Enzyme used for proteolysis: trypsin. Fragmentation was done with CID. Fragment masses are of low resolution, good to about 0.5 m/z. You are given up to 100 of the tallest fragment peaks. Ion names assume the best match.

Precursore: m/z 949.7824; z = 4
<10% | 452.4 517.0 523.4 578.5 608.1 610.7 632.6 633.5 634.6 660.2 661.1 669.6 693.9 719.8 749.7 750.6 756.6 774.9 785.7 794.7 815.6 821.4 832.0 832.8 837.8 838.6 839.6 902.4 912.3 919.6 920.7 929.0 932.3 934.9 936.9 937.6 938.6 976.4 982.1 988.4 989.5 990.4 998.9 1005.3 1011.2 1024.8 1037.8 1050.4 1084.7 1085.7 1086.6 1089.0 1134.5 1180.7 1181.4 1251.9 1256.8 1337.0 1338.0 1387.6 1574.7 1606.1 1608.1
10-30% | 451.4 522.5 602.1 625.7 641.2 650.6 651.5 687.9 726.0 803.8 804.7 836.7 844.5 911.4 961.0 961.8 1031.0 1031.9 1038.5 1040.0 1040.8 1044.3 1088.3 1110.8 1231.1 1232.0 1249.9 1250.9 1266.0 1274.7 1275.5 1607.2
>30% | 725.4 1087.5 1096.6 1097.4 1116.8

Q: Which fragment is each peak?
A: 451.4 y1+; 452.4 y1+ isotope; 522.5 y2+; 523.4 y2+ isotope; 625.7 y9++; 632.6 y3-H2O+; 633.5 y3-NH3+; 650.6 y3+; 651.5 y3+ isotope; 725.4 b8++; 749.7 y4+; 750.6 y4+ isotope; 803.8 y13++; 836.7 y5+; 911.4 b12++; 919.6 y6-H2O+; 937.6 y6+; 961.0 b13++; 1024.8 y7+; 1040.0 b15++; 1087.5 b16-H2O++; 1096.6 b16++; 1231.1 b19++; 1249.9 y9+; 1250.9 y9+ isotope; 1337.0 y10+; 1338.0 y10+ isotope; 1606.1 y13+

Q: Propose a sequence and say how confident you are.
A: [TMTpro]-K[TMTpro]QEGPATQVDSAVGTLPATSPQSTSVQAK[TMTpro]
Probability correct: 99%
Also possible: none